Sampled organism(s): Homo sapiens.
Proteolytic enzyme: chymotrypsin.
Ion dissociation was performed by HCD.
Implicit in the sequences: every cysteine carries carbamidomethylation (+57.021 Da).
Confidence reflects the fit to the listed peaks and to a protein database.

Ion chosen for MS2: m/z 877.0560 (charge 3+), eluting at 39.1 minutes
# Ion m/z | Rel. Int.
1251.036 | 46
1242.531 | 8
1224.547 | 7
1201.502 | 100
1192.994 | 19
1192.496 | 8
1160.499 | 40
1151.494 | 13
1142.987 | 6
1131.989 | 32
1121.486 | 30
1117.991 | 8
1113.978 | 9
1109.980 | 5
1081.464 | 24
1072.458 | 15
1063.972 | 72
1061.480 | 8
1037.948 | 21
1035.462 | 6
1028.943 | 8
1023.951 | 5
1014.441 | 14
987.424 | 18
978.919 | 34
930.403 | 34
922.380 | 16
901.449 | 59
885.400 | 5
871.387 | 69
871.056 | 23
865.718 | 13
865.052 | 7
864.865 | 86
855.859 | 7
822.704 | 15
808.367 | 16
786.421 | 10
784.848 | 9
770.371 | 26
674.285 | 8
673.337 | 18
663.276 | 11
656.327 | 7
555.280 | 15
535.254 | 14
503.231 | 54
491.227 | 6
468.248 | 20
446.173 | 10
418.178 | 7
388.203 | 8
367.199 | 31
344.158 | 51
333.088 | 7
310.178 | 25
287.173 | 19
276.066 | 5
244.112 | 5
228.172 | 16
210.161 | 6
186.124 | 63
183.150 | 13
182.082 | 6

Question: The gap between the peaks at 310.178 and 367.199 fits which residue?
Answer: Gap: 57.021 | Match: glycine (G) | Residue mass: 57.021

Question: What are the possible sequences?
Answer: KVCDGILDCPGREDEN(+0.98)NTSTGKY
Reliability: very high, 98%
Lower-ranked matches: -

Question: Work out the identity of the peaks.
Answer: 182.08 = y1, 310.18 = y2, 367.20 = y3, 468.25 = y4, 555.28 = y5, 656.33 = y6, 770.37 = y7, 885.40 = y8, 1014.44 = y9, 784.85 = y14^2+, 864.87 = y15^2+, 922.38 = y16^2+, 978.92 = y17^2+, 1035.46 = y18^2+, 1063.97 = y19^2+, 1121.49 = y20^2+, 1201.50 = y21^2+, 1251.04 = y22^2+, 228.17 = b2, 388.20 = b3, 503.23 = b4, 673.34 = b6, 786.42 = b7, 901.45 = b8, 1061.48 = b9, 808.37 = b14^2+, 930.40 = b16^2+, 987.42 = b17^2+, 1037.95 = b18^2+, 1081.46 = b19^2+, 1131.99 = b20^2+, 1160.50 = b21^2+, 1224.55 = b22^2+, 855.86 = y15-H2O^2+, 1192.50 = y21-H2O^2+, 1192.99 = y21-NH3^2+, 1242.53 = y22-NH3^2+, 210.16 = b2-H2O, 1028.94 = b18-H2O^2+, 1072.46 = b19-H2O^2+, 1151.49 = b21-H2O^2+, 871.06 = parent-H2O^3+, 871.39 = parent-NH3^3+, 186.12 = GK internal, 276.07 = CD internal, 287.17 = TGK internal, 333.09 = CDG internal, 446.17 = CDGI internal

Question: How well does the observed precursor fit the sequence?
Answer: Calculated m/z 877.0550 implies an error of +1.1 ppm.

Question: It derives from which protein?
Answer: Low-density lipoprotein receptor-related protein 2 (LRP2, P98164), residues 284 to 306.

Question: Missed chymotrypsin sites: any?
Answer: Count: 1. Location: after L7.

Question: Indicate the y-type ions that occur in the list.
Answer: y1, y2, y3, y4, y5, y6, y7, y8, y9, y14, y15, y16, y17, y18, y19, y20, y21 and y22.